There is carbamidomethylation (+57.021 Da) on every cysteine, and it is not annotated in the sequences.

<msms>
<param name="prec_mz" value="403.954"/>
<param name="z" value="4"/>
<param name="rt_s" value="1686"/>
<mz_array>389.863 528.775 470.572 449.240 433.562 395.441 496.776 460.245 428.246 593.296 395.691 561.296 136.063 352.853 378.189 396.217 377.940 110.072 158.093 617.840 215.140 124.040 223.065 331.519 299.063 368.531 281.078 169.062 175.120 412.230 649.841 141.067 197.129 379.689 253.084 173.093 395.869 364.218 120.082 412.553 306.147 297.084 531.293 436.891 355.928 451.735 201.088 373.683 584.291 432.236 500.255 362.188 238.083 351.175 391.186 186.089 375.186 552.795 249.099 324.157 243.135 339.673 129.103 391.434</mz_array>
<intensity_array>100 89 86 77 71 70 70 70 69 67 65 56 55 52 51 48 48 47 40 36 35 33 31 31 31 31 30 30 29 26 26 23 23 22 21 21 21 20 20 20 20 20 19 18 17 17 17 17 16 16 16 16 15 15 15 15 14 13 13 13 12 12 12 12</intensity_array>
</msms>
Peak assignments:
- 110.072: imm H
- 158.093: a(2)
- 169.062: b(2)-NH3
- 175.120: y(1)
- 186.089: b(2)
- 339.673: y(5) 2+
- 352.853: y(8) 3+
- 364.218: y(6)-CH4SO 2+
- 375.186: int. RAM(+15.99)
- 395.869: y(9) 3+
- 396.217: y(6) 2+
- 428.246: y(7)-CH4SO 2+
- 433.562: y(10) 3+
- 451.735: y(7)-NH3 2+
- 460.245: y(7) 2+
- 496.776: y(8)-CH4SO 2+
- 500.255: y(12) 3+
- 528.775: y(8) 2+
- 561.296: y(9)-CH4SO 2+
- 584.291: y(9)-H2O 2+
- 593.296: y(9) 2+
- 617.840: y(10)-CH4SO 2+
- 649.841: y(10) 2+
Best hit: NAELEHQLRAM(+15.99)ER
P(correct): 0.99
Other possibilities: none in contention
Intensity explained: 43% | Bond coverage: 9 of 12 | Taxon: Homo sapiens | Order taken from the database: R9-E12

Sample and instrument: The sample was prepared from Homo sapiens. The sample was digested using trypsin. Ion dissociation was performed by HCD.